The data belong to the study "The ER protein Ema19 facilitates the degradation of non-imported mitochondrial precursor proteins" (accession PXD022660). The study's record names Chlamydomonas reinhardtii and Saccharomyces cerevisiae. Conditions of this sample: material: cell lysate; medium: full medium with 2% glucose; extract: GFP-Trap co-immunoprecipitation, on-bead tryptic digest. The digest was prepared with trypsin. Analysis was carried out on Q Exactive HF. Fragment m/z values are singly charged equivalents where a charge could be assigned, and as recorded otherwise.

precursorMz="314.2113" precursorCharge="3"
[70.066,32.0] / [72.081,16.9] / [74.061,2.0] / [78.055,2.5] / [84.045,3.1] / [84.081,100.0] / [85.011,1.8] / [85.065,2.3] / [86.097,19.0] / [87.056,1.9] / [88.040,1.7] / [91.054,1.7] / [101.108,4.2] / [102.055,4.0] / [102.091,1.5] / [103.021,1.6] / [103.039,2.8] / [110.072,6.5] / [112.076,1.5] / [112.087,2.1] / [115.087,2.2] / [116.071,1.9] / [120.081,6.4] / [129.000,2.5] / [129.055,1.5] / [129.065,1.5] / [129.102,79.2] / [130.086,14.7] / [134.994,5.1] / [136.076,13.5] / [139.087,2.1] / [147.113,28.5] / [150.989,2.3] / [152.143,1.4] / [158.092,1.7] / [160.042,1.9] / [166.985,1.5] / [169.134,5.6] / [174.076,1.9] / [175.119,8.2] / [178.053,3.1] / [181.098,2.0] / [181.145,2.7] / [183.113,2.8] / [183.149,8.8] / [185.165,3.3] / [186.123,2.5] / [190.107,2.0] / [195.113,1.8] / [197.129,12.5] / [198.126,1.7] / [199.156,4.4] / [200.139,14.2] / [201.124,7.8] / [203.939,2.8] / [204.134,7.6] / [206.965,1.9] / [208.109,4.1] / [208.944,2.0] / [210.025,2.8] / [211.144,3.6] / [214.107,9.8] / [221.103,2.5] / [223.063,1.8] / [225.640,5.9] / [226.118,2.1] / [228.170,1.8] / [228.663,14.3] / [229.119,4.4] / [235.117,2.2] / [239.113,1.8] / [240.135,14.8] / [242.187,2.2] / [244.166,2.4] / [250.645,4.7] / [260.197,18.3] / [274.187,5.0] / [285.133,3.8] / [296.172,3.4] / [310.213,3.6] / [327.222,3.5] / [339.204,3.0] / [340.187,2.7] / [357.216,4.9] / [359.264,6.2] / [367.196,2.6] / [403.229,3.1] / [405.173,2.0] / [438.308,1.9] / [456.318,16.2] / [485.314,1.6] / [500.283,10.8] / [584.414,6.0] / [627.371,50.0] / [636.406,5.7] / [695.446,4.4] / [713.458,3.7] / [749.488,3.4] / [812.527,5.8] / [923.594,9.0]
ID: KVEKPVIK
Confidence: secure
Next best: -
Molecular formula: C44H81N11O11; Theoretical neutral mass: 939.6117 Da; Bond coverage: 7 of 7; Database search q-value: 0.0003; Protein: UPF0743 protein YCR087C-A (YCR087C-A, P37263); Residues: 93-100; Protein's organism: Saccharomyces cerevisiae; Measured neutral mass: 939.612 Da
Peak labels: 70.07 immonium P; 72.08 immonium V; 74.06 y1++; 84.05 immonium E-H2O; 84.08 immonium K-NH3; 86.10 immonium L/I; 101.11 a1; 102.06 immonium E; 129.10 y1-H2O; 130.09 y1-NH3; 147.11 y1; 211.14 b2-NH3; 228.17 b2; 228.66 y4++; 242.19 y2-H2O; 260.20 y2; 310.21 internal PVI; 339.20 b3-H2O; 340.19 b3-NH3; 357.22 b3; 359.26 y3; 438.31 y4-H2O; 456.32 y4; 485.31 b4; 584.41 y5; 695.45 y6-H2O; 713.46 y6; 812.53 y7